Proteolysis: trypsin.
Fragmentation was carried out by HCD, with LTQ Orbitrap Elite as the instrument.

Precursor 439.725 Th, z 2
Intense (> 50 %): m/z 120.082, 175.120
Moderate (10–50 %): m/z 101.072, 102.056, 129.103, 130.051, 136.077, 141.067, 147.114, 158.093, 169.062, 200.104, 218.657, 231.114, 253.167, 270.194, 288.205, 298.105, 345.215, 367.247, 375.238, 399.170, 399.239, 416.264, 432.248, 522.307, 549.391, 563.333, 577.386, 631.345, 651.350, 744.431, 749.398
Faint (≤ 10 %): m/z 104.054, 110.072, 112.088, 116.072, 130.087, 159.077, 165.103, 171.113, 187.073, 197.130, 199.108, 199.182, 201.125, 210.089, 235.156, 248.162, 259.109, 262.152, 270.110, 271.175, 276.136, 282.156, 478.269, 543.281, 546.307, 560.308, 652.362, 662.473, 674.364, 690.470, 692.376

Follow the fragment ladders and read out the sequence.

For precursor m/z 439.725 and charge 2+: neutral mass 877.435 Da.

y ions in order from the C-terminus, measured from water plus a proton (19.018):
y1 175.120: +156.102 = R
y2 288.205: +113.085 = L/I
y3 416.264: +128.059 = Q
y4 563.333: +147.069 = F
y5 692.376: +129.043 = E
y6 749.398: +57.022 = G
Intact peptide (MH+) less the final y ion: 129.04 = E

The matched peptide is EGEFQLR, calculated mass 877.429 Da. Caveat: nothing in these steps tells L from I.

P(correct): 0.99
Peak labels:
- 120.082: imm(F)
- 175.120: y1
- 288.205: y2
- 416.264: y3
- 102.056: a1
- 563.333: y4
- 169.062: b2-H2O
- 399.239: y3-NH3
- 270.194: y2-H2O
- 101.072: imm(Q)
- 749.398: y6
- 158.093: y1-NH3
- 298.105: b3-H2O
- 692.376: y5
- 187.073: b2
- 276.136: int FQ
- 159.077: a2
- 271.175: y2-NH3
- 674.364: y5-H2O
- 546.307: y4-NH3
- 112.088: imm(R-NH3)